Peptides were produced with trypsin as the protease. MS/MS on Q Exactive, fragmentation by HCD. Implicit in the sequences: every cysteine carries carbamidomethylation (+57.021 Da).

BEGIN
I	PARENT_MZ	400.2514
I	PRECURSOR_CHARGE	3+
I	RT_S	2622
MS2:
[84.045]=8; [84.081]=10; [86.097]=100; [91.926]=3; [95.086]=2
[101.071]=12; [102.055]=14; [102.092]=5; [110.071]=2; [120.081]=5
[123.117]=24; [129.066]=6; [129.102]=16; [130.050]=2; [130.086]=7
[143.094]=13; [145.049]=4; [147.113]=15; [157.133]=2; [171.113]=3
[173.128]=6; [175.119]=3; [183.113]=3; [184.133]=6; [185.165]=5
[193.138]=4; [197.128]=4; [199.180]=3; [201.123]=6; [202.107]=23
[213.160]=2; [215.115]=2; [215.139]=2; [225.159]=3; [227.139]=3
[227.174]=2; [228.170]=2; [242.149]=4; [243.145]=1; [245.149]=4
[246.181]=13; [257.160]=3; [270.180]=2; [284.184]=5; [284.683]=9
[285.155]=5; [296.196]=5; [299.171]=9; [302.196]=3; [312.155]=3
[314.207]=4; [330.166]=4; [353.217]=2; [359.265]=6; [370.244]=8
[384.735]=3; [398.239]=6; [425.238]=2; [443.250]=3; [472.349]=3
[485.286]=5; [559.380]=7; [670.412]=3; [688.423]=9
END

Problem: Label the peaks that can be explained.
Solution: 147.113 (y1) | 246.181 (y2) | 359.265 (y3) | 472.349 (y4) | 559.380 (y5) | 688.423 (y6) | 129.066 (b2) | 242.149 (b3) | 299.171 (b4) | 398.239 (b5) | 129.102 (y1-18) | 130.086 (y1-17) | 228.170 (y2-18) | 670.412 (y6-18) | 101.071 (a2) | 370.244 (a5) | 171.113 (int IG) | 173.128 (int SL-28) | 183.113 (int SL-18) | 185.165 (int VI-28) | 199.180 (int LI-28) | 201.123 (int SL) | 213.160 (int VI) | 227.174 (int LI) | 270.180 (int IGV) | 296.196 (int SLI-18) | 312.155 (int IES-18) | 314.207 (int SLI) | 330.166 (int IES) | 443.250 (int IESL) | 84.045 (imm. E-18) | 84.081 (imm. K-17) | 86.097 (imm. L/I) | 102.055 (imm. E)

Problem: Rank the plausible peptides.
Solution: GAIGVIESLIVK
Est. probability: 0.99

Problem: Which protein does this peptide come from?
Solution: CO-methylating acetyl-CoA synthase (TEPIRE1_0613, F4LVQ2, Tepidanaerobacter acetatoxydans), residues 63 to 74.

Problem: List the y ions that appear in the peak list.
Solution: y1, y2, y3, y4, y5 and y6.

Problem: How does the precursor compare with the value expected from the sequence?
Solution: -0.8 ppm, based on a calculated m/z of 400.2517.